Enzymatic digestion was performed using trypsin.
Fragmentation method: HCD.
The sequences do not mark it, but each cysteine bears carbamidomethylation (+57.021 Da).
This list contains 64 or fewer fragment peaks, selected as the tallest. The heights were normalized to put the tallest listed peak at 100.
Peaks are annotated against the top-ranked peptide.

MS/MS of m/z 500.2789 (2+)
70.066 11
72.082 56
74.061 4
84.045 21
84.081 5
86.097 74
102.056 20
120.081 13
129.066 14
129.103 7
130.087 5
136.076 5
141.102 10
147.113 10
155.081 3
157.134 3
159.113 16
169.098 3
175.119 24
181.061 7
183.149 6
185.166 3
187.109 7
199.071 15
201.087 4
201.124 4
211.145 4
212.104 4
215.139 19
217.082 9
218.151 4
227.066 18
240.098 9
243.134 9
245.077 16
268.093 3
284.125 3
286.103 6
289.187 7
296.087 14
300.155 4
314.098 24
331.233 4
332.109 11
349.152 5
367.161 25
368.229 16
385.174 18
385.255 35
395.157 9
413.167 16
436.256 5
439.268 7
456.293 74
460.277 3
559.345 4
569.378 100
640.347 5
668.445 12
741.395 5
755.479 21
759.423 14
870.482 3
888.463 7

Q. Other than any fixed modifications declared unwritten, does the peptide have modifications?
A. No modification to report.

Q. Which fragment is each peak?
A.
- 175.119: y1 +R
- 385.255: y3 +PI
- 456.293: y4 +A
- 569.378: y5 +I
- 668.445: y6 +V
- 755.479: y7 +S
- 245.077: b2 +ED
- 332.109: b3 +S
- 368.229: y3-NH3
- 439.268: y4-NH3
- 227.066: b2-H2O
- 314.098: b3-H2O
- 413.167: b4-H2O
- 102.056: a1
- 217.082: a2
- 141.102: int. AP-CO
- 159.113: int. SV-CO
- 169.098: int. AP
- 183.149: int. PI-CO
- 187.109: int. SV
- 211.145: int. PI
- 70.066: immonium P
- 72.082: immonium V
- 84.045: immonium E-H2O
- 86.097: immonium L/I

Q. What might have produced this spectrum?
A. {"EDSVIAPIR": 0.99}
Likely interfering peptide: EQTGFFAAK, charge 2, m/z 499.75; its peaks: y1 147.113, y2 218.151, y3 289.187, y4 436.256, y6 640.347, y7 741.395